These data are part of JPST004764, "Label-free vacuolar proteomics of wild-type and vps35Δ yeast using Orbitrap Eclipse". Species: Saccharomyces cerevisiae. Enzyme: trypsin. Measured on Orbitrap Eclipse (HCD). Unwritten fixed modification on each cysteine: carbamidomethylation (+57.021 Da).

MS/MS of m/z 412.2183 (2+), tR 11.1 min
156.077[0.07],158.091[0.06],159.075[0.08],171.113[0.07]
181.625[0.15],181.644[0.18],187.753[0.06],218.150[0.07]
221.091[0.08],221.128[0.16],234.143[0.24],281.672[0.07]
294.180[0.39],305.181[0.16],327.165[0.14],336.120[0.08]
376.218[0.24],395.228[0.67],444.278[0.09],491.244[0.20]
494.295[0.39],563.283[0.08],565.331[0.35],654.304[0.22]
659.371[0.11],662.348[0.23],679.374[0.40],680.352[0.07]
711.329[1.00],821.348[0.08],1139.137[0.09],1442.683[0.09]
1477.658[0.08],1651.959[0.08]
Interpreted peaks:
mz,ion
294.180,y2
395.228,y3
494.295,y4
565.331,y5
679.374,y6
662.348,y6-NH3
Call: GSNAVTFK
How sure: confident, 99%
Precursor mass error: -1.8 ppm
Backbone bonds with an ion: 5 of 7
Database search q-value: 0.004
Precursor neutral mass: 822.422 Da
Specificity: one end was not made by the enzyme
Stretches of unproven order: G1-S2, F7-K8